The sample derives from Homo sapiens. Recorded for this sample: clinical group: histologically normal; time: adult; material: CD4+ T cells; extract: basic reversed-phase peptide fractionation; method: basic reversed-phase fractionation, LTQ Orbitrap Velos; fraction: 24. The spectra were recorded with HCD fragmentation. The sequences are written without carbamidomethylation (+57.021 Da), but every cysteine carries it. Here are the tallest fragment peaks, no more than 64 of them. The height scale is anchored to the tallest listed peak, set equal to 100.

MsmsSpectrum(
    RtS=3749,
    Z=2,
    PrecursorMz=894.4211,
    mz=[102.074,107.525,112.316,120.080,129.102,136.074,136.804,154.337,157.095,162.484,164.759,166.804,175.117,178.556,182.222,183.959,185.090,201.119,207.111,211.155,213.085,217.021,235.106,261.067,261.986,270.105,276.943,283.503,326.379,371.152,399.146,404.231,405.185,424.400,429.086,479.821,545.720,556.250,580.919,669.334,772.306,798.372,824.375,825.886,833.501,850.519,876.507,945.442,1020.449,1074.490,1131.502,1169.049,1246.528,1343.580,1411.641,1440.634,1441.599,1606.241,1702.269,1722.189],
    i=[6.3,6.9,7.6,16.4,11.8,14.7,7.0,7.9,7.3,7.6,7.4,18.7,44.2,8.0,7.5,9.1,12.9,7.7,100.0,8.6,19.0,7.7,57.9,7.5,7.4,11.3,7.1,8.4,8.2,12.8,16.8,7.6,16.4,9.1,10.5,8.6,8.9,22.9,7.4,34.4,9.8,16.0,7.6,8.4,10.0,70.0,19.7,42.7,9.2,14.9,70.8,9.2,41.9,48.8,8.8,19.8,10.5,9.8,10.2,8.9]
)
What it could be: {"SFIPPDGEFELMSYR": "very high"}
Molecular formula: C82H118N18O25S | Calculated monoisotopic mass: 1786.8236 Da | Backbone bonds with an ion: 11 of 14 | Protein match: AP-1 complex subunit mu-1 (AP1M1, Q9BXS5) | Taxon: Homo sapiens | Residues whose order the peaks leave open: S1-F2, M12-Y14
Peak labels: {"y1": 175.117, "y4": 556.250, "y5": 669.334, "y6": 798.372, "y7": 945.442, "y8": 1074.490, "y9": 1131.502, "y10": 1246.528, "y11": 1343.580, "y12": 1440.634, "b2": 235.106, "a2": 207.111, "int. PD-CO": 185.090, "int. PD": 213.085, "int. PDG": 270.105, "int. PDGE": 399.146, "Imm-F": 120.080, "Imm-Y": 136.074}